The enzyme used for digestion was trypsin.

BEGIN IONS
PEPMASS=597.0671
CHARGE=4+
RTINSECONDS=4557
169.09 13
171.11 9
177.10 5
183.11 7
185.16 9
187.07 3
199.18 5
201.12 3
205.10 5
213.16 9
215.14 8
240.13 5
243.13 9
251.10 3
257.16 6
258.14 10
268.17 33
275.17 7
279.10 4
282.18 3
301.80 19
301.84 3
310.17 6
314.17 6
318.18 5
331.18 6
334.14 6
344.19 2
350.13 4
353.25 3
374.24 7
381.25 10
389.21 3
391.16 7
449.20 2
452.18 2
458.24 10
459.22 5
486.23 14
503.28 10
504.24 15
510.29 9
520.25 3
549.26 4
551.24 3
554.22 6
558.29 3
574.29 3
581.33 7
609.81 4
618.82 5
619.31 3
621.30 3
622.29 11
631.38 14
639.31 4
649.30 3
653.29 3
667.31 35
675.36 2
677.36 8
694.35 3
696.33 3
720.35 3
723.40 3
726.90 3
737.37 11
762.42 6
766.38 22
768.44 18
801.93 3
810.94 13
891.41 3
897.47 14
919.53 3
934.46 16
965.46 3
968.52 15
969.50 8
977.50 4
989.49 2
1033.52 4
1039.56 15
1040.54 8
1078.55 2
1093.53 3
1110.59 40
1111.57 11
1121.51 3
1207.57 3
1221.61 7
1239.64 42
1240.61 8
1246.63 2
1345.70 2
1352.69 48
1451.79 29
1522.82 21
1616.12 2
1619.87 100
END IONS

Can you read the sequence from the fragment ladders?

The precursor is at m/z 597.0671, its charge is 4+, and its neutral mass is 2384.239 Da.

y series read C-terminus first; origin at water plus a proton (19.018):
y2 275.17: +256.15 = a gap consistent with K + Q
y3 374.24: +99.07 = V
y4 503.28: +129.04 = E
y5 631.38: +128.10 = K
y6 768.44: +137.06 = H
y7 897.47: +129.03 = E
y8 968.52: +71.05 = A
y9 1039.56: +71.04 = A
y10 1110.59: +71.03 = A
y11 1239.64: +129.05 = E
y13 1451.79: +212.15 = a gap consistent with L/I + V
y14 1522.82: +71.03 = A
y15 1619.87: +97.05 = P
Remainder from the last y ion to MH+: 765.38 = unidentified residues

b ions: N-terminus first, starting mass one proton (1.007):
b2 171.11: +170.10 = a gap consistent with A + V, or G + L/I
b3 318.18: +147.07 = F
b4 389.21: +71.03 = A
b5 504.24: +115.03 = D
b6 667.31: +163.07 = Y
b7 766.38: +99.07 = V
b9 934.46: +168.08 = a gap consistent with A + P
b10 1033.52: +99.06 = V

Joining the ladders at b 1033.52 and y 1239.64: 113.09 = L/I

From these steps alone: [170.10]FADYVPAVLEAAAEHKEV[256.15]. Any L could be I.

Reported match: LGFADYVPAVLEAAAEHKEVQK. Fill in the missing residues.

LG accounts for the 170.10 gap (calc. 170.106).
QK accounts for the 256.15 gap (calc. 256.154).
Whole peptide: calculated 2384.238 Da, measured 2384.239.

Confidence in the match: near certain, 99%
Peaks accounted for:
275.17 → y_2+
374.24 → y_3+
503.28 → y_4+
631.38 → y_5+
768.44 → y_6+
897.47 → y_7+
968.52 → y_8+
1039.56 → y_9+
1110.59 → y_10+
1239.64 → y_11+
1451.79 → y_13+
1522.82 → y_14+
1619.87 → y_15+
171.11 → b_2+
318.18 → b_3+
389.21 → b_4+
504.24 → b_5+
667.31 → b_6+
766.38 → b_7+
934.46 → b_9+
1033.52 → b_10+
257.16 → y_2-H2O+
258.14 → y_2-NH3+
1221.61 → y_11-H2O+
801.93 → y_15-NH3++
486.23 → b_5-H2O+
649.30 → b_6-H2O+
177.10 → GF-CO internal
185.16 → VL-CO internal
187.07 → AD internal
205.10 → GF internal
213.16 → VL internal
215.14 → LE-CO internal
243.13 → LE internal
251.10 → DY-CO internal
268.17 → VPA internal
279.10 → DY internal
314.17 → LEA internal
334.14 → FAD internal
350.13 → ADY internal
381.25 → PAVL internal
391.16 → GFAD internal
449.20 → ADYV internal
510.29 → PAVLE internal
581.33 → PAVLEA internal